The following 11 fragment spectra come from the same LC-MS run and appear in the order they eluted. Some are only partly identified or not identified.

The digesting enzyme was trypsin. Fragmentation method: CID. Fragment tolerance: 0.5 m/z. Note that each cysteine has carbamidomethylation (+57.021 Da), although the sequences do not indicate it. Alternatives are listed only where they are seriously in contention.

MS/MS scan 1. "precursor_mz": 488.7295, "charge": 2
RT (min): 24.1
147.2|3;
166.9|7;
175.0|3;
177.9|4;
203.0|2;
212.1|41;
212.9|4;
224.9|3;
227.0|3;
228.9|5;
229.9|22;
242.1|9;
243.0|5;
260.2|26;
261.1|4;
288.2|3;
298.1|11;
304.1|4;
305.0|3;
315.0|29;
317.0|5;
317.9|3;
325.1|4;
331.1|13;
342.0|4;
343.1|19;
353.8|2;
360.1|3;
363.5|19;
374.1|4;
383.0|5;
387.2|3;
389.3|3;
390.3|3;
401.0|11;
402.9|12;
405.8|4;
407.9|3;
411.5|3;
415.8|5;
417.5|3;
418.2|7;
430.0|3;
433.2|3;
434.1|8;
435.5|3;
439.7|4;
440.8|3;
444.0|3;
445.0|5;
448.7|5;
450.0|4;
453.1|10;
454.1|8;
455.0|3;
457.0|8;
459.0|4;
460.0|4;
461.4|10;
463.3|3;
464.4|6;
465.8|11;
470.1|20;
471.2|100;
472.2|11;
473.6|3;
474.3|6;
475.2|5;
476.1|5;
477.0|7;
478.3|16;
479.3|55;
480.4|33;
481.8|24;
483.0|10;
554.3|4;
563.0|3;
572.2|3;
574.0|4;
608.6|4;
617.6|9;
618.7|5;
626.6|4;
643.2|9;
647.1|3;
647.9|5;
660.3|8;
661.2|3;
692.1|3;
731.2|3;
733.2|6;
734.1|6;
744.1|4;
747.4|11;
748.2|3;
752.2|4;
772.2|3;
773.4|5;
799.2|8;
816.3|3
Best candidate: GN(deam)GSSQAGAAR (55%)
Peak identities: 212.1 = b_3-H2O, 229.9 = b_3, 402.9 = y_9 2+, 479.3 = precursor-H2O 2+, 643.2 = b_8-NH3 or y_7-NH3, 660.3 = b_8 or y_7, 747.4 = y_8, 748.2 = y_8 13C

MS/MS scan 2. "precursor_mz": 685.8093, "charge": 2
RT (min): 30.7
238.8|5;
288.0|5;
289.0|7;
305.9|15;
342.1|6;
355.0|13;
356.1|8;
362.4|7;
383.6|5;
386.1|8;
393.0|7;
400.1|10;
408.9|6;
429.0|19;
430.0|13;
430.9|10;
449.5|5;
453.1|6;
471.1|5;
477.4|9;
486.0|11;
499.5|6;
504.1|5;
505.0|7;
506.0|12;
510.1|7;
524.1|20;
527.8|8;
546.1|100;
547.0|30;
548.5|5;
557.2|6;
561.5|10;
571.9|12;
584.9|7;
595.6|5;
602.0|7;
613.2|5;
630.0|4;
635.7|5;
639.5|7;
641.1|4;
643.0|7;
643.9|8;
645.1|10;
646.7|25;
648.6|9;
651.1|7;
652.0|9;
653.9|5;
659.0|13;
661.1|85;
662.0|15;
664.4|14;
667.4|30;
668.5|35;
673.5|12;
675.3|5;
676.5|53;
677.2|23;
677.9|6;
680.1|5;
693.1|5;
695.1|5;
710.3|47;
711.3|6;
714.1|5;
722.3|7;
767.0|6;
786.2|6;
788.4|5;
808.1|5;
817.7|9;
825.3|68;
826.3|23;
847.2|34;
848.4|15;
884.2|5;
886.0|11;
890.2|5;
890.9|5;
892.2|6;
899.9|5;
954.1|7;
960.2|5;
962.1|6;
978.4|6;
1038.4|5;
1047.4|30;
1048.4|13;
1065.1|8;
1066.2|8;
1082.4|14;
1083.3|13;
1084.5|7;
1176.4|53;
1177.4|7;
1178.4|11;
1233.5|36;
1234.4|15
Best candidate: HGESLWN(deam)QENR (98%)
Chemical formula: C57H83N19O21
Peak identities: 289.0 = y_2, 393.0 = b_4-H2O, 400.1 = y_3-H2O, 524.1 = b_5, 546.1 = y_4, 547.0 = y_4 13C, 661.1 = y_5, 662.0 = y_5 13C, 676.5 = precursor-H2O 2+, 710.3 = b_6, 711.3 = b_6 13C, 825.3 = b_7, 826.3 = b_7 13C, 847.2 = y_6, 848.4 = y_6 13C, 1047.4 = y_8, 1048.4 = y_8 13C, 1082.4 = b_9, 1176.4 = y_9, 1177.4 = y_9 13C, 1178.4 = b_10-H2O, 1233.5 = y_10, 1234.4 = y_10 13C

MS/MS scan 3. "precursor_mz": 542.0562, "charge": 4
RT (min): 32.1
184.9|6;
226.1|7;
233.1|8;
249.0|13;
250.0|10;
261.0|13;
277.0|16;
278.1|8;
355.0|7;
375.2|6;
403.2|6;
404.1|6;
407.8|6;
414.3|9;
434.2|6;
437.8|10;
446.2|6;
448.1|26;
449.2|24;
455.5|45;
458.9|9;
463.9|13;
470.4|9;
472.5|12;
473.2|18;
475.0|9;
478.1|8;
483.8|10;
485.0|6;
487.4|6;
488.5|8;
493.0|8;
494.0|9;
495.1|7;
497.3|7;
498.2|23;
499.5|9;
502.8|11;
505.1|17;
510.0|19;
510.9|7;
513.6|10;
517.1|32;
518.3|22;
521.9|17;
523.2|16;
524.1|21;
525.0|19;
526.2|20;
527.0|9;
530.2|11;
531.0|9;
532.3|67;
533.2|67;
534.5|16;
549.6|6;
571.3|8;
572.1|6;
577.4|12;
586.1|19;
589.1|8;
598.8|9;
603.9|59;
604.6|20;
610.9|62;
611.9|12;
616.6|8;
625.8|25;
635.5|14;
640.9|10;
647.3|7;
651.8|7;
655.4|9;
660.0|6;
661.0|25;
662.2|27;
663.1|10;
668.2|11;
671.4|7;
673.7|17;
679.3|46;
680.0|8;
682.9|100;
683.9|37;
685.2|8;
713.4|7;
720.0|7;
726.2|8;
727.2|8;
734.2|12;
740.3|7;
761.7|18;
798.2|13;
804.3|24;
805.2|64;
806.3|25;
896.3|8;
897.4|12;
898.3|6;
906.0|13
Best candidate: KPEPPPAKVPEVPKEAPPEK isolated at M+1 (99%)
Chemical formula: C100H162N24O29
Peak identities: 226.1 = b_2, 434.2 = b_4-H2O, 470.4 = y_4, 532.3 = b_5-NH3, 586.1 = b_11 2+, 610.9 = y_11 2+, 635.5 = b_12 2+, 679.3 = y_19 3+

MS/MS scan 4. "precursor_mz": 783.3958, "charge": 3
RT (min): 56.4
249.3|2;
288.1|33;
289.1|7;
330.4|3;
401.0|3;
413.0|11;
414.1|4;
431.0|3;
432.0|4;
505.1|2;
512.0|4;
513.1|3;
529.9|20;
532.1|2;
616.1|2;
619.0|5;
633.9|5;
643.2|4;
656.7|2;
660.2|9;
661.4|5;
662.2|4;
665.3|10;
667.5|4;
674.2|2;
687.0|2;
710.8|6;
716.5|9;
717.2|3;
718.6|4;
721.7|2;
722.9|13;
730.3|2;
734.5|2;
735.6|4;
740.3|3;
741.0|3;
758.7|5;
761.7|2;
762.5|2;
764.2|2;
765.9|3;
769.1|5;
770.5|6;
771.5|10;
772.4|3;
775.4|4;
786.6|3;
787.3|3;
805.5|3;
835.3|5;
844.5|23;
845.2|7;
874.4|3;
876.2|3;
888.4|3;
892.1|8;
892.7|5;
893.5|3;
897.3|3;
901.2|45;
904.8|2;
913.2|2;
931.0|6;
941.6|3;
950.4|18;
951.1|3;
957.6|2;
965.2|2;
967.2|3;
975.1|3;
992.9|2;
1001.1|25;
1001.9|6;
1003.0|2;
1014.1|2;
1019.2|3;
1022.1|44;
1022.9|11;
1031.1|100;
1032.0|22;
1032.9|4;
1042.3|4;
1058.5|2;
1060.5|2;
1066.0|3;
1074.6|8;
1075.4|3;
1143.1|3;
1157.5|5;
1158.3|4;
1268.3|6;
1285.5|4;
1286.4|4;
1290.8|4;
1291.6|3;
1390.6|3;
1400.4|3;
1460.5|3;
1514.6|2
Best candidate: EAFTVIDQN(deam)RDGIIDKEDLR (95%)
Chemical formula: C100H162N28O37
Peak identities: 288.1 = y_2, 529.9 = y_9 2+, 532.1 = y_4, 660.2 = y_5, 665.3 = y_11 2+ or b_12-H2O 2+, 716.5 = y_18 3+, 722.9 = y_12 2+, 775.4 = y_6, 844.5 = y_14 2+, 888.4 = y_7, 892.1 = y_15-H2O 2+, 901.2 = y_15 2+, 950.4 = y_16 2+, 1001.1 = y_17 2+, 1022.1 = b_18-H2O 2+, 1031.1 = b_18 2+, 1058.5 = y_9, 1074.6 = y_18 2+, 1460.5 = b_13

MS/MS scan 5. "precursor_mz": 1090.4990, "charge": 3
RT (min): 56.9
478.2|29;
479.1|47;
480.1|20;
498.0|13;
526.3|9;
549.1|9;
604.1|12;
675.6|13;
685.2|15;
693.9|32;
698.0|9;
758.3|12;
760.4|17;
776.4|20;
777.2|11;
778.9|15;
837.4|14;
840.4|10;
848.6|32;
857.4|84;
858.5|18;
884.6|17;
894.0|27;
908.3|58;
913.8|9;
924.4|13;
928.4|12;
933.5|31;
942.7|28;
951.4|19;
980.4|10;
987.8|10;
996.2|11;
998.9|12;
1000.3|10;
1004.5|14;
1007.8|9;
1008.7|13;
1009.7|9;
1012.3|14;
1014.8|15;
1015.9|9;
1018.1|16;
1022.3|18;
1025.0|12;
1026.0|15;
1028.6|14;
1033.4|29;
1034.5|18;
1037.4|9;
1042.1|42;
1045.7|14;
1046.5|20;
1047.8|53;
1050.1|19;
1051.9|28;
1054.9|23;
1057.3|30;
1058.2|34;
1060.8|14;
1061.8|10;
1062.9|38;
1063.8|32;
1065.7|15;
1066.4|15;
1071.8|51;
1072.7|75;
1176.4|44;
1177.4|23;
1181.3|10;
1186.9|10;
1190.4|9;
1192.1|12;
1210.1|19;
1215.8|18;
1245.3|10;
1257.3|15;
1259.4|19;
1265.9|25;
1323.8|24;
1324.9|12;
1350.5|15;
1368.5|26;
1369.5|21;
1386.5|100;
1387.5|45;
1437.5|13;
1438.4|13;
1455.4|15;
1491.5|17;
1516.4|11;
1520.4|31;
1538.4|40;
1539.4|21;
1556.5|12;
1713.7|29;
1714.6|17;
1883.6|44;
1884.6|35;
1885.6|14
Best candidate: RS(ph)NSVDTGPSSSLSTPTEPLSPTSSLGEERN (25%); else RSNS(ph)VDTGPSSSLSTPTEPLSPTSSLGEERN (25%); else RSNSVDTGPS(ph)SSLSTPTEPLSPTSSLGEERN (10%); else RSNSVDTGPSS(ph)SLSTPTEPLSPTSSLGEERN (5%)
Too few site-determining ions to place the modification firmly.
Peak identities (top candidate): 604.1 = y_5, 693.9 = y_13 2+, 758.3 = y_14 2+, 778.9 = b_15 2+, 857.4 = y_16 2+, 908.3 = y_17 2+, 933.5 = b_18-H2O 2+, 951.4 = y_18 2+, 1007.8 = y_19 2+, 1042.1 = b_21-H3PO4 2+, 1047.8 = b_20 2+, 1051.9 = y_20 2+, 1058.2 = precursor-H3PO4 3+, 1176.4 = y_11, 1177.4 = y_11 13C, 1186.9 = y_23 2+, 1215.8 = y_24 2+, 1265.9 = y_25 2+, 1323.8 = y_26 2+, 1350.5 = b_13-H2O, 1368.5 = b_13, 1369.5 = b_13 13C, 1386.5 = y_13, 1387.5 = y_13 13C, 1437.5 = b_14-H2O, 1438.4 = b_14-H2O 13C, 1455.4 = b_14, 1491.5 = b_29 2+, 1520.4 = b_30-H3PO4 2+, 1556.5 = b_15, 1713.7 = y_16, 1714.6 = y_16 13C, 1883.6 = b_18, 1884.6 = b_18 13C

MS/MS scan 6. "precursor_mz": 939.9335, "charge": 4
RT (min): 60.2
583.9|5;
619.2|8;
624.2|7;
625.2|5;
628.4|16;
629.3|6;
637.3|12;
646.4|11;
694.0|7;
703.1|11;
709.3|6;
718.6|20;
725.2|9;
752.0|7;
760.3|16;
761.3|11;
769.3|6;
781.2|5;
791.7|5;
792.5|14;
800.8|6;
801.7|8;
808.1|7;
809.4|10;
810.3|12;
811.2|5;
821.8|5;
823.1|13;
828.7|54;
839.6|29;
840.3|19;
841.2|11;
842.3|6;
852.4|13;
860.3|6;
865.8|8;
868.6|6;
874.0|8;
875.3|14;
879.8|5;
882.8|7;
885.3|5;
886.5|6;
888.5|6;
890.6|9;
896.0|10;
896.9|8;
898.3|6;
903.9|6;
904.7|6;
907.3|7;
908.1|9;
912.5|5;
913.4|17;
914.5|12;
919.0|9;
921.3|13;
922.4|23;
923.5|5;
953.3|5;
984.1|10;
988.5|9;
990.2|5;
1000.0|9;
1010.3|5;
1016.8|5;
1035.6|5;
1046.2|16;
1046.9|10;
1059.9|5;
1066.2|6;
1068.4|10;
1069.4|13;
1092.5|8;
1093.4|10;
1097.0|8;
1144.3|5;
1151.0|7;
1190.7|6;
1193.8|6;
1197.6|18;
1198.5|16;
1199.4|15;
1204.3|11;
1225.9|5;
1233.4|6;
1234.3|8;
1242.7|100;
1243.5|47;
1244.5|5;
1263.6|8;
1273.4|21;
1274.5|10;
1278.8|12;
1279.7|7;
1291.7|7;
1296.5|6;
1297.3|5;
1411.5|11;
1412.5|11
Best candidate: TQEKPEGTETTAPTTN(deam)GSLGDPSKEVEYVCELCK (50%)
Peak identities: 637.3 = b_12 2+, 709.3 = y_5, 828.7 = y_22 3+, 1035.6 = y_18 2+, 1093.4 = y_19 2+, 1242.7 = y_22 2+, 1273.4 = b_12, 1274.5 = b_12 13C

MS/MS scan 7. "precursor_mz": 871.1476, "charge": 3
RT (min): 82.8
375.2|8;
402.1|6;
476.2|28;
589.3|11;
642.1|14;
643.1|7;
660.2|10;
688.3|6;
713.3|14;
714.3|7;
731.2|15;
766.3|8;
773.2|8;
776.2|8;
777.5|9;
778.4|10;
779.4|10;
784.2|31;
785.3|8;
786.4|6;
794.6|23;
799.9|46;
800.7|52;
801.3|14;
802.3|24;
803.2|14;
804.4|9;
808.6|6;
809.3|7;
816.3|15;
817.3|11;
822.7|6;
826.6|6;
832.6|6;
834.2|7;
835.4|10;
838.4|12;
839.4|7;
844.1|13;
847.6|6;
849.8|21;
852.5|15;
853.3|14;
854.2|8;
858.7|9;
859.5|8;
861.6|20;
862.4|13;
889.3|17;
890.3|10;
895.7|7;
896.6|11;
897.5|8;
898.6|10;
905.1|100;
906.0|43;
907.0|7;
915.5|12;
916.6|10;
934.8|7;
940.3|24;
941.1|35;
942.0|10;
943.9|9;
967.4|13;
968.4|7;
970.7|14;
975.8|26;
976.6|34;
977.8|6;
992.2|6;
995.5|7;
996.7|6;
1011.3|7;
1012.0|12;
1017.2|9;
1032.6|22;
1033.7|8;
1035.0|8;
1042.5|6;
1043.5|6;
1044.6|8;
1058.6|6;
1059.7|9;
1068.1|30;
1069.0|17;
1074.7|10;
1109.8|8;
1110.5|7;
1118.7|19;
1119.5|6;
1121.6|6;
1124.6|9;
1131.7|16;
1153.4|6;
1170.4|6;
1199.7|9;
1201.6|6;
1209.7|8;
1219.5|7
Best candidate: TMATAALAASPAPVSNLQVQVLTSLR isolated at M+1 (90%)
Chemical formula: C113H196N32O36S
Peak identities: 375.2 = y_3, 476.2 = y_4, 589.3 = y_5, 660.2 = b_7, 688.3 = y_6, 713.3 = b_8-H2O, 714.3 = b_8-H2O 13C, 731.2 = b_8, 777.5 = y_14 2+, 784.2 = b_17 2+, 802.3 = b_9, 803.2 = b_9 13C, 816.3 = y_7, 861.6 = y_16 2+, 889.3 = b_10, 890.3 = b_10 13C, 905.1 = y_17 2+, 915.5 = y_8, 1032.6 = y_20 2+, 1068.1 = y_21 2+ or b_22 2+, 1118.7 = b_23 2+

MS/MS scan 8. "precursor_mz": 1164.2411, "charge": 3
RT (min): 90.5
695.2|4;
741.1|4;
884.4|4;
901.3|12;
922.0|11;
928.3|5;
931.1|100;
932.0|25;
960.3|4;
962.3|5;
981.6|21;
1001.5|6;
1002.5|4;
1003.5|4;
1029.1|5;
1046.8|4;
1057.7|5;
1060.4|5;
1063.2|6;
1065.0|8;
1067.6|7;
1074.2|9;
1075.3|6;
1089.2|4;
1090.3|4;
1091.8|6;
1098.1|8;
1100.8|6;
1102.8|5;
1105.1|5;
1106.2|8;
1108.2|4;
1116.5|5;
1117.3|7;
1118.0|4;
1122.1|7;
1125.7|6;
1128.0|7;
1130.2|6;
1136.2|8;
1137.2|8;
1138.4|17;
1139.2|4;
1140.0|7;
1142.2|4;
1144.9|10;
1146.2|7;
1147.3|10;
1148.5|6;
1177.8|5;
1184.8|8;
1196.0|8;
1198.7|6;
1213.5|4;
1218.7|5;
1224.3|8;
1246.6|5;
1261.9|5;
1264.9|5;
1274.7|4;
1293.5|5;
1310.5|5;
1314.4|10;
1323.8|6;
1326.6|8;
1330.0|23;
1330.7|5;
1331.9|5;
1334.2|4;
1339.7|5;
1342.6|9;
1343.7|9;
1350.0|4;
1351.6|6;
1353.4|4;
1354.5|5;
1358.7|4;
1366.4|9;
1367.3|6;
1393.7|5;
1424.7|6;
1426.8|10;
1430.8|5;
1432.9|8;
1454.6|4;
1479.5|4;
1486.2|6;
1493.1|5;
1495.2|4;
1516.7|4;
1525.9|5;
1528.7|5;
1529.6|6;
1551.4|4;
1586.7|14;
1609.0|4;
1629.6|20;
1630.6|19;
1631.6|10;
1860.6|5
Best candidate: LLDVWGCNAALEWTPPQDTGNTELLGYTVQK isolated at M+1 (65%)
Peak identities: 695.2 = y_6, 922.0 = y_17-H2O 2+, 931.1 = y_17 2+, 981.6 = y_18 2+, 1074.2 = y_19 2+, 1196.0 = y_21 2+, 1213.5 = b_11, 1323.8 = y_24 2+, 1342.6 = b_12, 1343.7 = b_12 13C, 1426.8 = b_26 2+, 1528.7 = b_13, 1629.6 = b_14, 1630.6 = b_14 13C

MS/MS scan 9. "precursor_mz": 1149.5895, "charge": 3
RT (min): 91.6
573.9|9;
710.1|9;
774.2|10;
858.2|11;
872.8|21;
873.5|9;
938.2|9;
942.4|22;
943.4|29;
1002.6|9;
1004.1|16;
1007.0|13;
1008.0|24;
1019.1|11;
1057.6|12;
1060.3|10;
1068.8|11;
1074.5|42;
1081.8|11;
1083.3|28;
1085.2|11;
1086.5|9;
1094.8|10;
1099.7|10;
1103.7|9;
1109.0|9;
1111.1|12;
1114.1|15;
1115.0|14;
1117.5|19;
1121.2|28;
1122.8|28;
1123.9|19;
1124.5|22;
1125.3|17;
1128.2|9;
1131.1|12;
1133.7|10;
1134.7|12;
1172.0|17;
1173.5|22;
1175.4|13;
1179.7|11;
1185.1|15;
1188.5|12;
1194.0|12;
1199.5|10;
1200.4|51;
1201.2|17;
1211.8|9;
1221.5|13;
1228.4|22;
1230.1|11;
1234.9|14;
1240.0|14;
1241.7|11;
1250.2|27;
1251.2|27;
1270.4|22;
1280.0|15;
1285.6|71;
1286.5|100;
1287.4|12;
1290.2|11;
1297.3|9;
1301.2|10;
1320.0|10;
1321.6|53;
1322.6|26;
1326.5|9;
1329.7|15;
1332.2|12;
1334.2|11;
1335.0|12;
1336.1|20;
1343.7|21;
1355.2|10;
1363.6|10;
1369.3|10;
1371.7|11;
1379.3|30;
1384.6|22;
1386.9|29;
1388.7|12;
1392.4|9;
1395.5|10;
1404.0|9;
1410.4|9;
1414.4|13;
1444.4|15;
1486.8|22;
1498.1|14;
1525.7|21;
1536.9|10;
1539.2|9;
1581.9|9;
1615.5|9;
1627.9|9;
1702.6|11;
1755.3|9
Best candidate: unidentified

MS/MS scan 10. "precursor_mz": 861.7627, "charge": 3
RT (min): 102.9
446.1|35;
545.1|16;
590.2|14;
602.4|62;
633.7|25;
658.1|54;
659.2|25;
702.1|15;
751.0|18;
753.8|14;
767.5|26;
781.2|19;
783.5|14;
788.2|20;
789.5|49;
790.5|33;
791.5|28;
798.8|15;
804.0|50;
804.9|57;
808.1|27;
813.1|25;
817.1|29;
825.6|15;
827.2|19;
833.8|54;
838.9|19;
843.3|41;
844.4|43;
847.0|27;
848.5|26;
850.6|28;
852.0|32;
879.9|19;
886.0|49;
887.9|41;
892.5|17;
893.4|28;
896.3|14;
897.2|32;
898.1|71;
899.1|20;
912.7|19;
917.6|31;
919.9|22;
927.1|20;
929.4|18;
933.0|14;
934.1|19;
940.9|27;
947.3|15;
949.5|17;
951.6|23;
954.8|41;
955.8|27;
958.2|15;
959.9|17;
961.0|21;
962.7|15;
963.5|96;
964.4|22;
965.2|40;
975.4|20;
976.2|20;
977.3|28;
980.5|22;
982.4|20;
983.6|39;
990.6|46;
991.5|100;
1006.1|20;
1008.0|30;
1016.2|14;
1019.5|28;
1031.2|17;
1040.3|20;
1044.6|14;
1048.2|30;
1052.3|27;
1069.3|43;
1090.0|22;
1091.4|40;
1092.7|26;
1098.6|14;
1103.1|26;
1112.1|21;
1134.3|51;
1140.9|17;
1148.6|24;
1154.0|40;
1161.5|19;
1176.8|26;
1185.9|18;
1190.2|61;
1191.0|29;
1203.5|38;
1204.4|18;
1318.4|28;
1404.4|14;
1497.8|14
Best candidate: IFVQGIMWDINSFDQWGVELGK isolated at M+1 (60%); else IFVQGIMWDINSFDQ(deam)WGVELGK (25%)
A deamidated peptide is hard to tell from a heavier isotope of the unmodified one.
Peak identities (top candidate): 446.1 = y_4, 545.1 = y_5 or b_5, 602.4 = y_6, 658.1 = b_6, 788.2 = y_7, 789.5 = b_7, 804.0 = y_14 2+, 833.8 = b_14 2+, 897.2 = y_15 2+, 898.1 = b_15 2+, 975.4 = b_8, 991.5 = b_16 2+, 1019.5 = y_17 2+ or b_17 2+, 1031.2 = y_9, 1048.2 = y_18 2+, 1069.3 = b_18 2+, 1112.1 = y_19 2+, 1161.5 = y_20 2+ or y_10-NH3, 1190.2 = b_20 2+, 1203.5 = b_10, 1204.4 = b_10 13C, 1404.4 = b_12

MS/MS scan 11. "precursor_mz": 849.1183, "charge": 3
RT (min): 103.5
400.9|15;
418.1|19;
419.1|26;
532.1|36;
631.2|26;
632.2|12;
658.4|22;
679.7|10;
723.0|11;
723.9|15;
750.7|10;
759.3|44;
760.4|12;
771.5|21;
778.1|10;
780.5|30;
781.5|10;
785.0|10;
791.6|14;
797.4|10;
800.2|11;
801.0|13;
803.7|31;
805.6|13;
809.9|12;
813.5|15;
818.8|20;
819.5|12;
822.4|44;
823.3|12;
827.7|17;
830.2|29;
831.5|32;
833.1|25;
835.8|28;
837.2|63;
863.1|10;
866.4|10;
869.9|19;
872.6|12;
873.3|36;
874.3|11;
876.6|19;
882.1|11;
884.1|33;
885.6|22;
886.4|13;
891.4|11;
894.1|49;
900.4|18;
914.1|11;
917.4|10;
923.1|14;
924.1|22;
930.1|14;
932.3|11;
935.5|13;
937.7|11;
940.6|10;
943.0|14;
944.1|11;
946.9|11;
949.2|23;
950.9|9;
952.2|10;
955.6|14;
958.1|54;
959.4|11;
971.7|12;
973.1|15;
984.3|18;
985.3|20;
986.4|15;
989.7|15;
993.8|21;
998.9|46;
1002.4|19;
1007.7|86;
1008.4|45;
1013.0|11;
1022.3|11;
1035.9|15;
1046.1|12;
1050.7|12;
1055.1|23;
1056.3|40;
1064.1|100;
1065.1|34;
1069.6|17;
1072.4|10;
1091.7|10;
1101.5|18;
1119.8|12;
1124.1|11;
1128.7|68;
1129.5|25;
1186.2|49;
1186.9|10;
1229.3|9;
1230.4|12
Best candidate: ELFLKEEISLLEDLNQVIEN(deam)R (98%)
Chemical formula: C113H185N27O39
Peak identities: 419.1 = y_3, 532.1 = y_4, 631.2 = y_5, 632.2 = y_5 13C, 658.4 = b_11 2+, 723.0 = b_12 2+, 759.3 = y_6, 760.4 = y_6 13C, 780.5 = b_13 2+, 837.2 = b_14 2+, 873.3 = y_7, 874.3 = y_7 13C, 894.1 = b_15 2+, 958.1 = y_16 2+ or b_16 2+, 986.4 = y_8, 1002.4 = b_8, 1007.7 = b_17 2+, 1064.1 = b_18 2+, 1101.5 = y_9, 1128.7 = b_19 2+, 1186.2 = b_20 2+